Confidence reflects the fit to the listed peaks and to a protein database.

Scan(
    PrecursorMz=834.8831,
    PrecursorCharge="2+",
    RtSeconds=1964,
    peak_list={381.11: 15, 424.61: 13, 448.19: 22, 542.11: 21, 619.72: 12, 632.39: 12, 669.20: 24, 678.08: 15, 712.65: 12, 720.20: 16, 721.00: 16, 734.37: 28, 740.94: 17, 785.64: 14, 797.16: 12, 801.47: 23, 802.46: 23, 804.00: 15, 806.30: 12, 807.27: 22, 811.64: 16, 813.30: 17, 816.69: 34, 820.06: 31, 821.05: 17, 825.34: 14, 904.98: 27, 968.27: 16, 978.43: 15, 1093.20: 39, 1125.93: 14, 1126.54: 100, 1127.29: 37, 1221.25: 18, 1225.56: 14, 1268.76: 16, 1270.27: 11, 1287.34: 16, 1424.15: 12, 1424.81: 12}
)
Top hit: LMSMIDDC[+57.0215]AAISGER
Estimated confidence: 90%
Elemental formula: C66H113N19O25S3
Intensity explained: 17%
Bonds covered: 6 of 14
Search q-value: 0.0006
Protein match: Acyl-CoA hydrolase (C8U37_1295, A0A2T5I952)
Location: 40-54
Organism: Trichococcus patagoniensis
Measured neutral mass: 1667.752 Da
Stretches of unproven order: L1-M2, M4-I5, C8-I11, S12-R15
Fragment annotation: y4 (448.19), y12(2+) (669.20), y13(2+) (712.65), b7 (806.30), y9 (978.43), y10 (1093.20), b11 (1221.25)

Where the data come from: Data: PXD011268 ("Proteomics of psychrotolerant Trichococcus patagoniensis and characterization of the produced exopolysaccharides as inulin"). Sample species: Trichococcus patagoniensis. Sample details: strain: DSM 18806T; material: cells; treatment: growth at 30 °C; extract: French press lysate, in-gel tryptic digest; fraction: gel slice d. Enzyme used for proteolysis: trypsin. Instrument used: LTQ Orbitrap. Fragmentation used: CID. Fragment tolerance: 0.5 m/z.